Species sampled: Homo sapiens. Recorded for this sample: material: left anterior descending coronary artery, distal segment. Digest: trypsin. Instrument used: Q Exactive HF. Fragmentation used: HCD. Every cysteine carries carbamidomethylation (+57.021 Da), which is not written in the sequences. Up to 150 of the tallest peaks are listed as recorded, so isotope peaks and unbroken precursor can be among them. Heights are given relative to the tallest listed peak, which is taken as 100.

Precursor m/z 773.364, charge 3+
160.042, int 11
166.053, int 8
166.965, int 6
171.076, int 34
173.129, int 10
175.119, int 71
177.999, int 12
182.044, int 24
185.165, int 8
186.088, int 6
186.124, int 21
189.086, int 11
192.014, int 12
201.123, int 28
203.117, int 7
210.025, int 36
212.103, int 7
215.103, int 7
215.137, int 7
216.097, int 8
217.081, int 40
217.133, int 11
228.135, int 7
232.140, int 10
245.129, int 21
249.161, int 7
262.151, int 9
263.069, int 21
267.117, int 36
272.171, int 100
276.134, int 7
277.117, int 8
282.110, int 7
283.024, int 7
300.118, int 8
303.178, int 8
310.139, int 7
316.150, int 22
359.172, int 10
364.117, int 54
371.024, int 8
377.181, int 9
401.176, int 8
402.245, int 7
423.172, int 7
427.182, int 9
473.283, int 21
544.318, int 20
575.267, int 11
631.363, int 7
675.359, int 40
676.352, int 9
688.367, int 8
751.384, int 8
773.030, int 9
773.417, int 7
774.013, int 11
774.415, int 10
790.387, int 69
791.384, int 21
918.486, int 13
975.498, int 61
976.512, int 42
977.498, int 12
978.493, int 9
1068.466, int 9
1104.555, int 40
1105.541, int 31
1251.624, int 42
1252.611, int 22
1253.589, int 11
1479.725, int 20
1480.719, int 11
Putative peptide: TDM(+15.99)FQTVDLFEGKDMAAVQR
ID confidence: confident, 99%
Chemical formula: C99H156N26O34S2 | Share of listed intensity explained: 53% | Bonds covered: 14 of 19 | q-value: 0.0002 | Protein's organism: Homo sapiens | Measured neutral mass: 2317.070 Da | Order taken from the database: T1-D2, F4-V7, D8-L9
Marked peaks: 173.13 [TV-28 internal]; 175.12 [y1]; 186.12 [GK internal]; 189.09 [a2]; 201.12 [TV internal]; 215.10 [VD internal]; 217.08 [b2]; 228.14 [VQ internal]; 263.07 [DM(+15.99) internal]; 276.13 [FQ internal]; 277.12 [FE internal]; 300.12 [b3-64]; 303.18 [y2]; 316.15 [TVD internal]; 359.17 [FQT-18 internal]; 364.12 [b3]; 377.18 [FQT internal]; 402.25 [y3]; 423.17 [M(+15.99)FQ internal]; 473.28 [y4]; 544.32 [y5]; 675.36 [y6]; 790.39 [y7]; 791.38 [y7 M+1]; 918.49 [y8]; 975.50 [y9]; 1104.56 [y10]; 1251.62 [y11]; 1479.73 [y13]; 1480.72 [y13 M+1]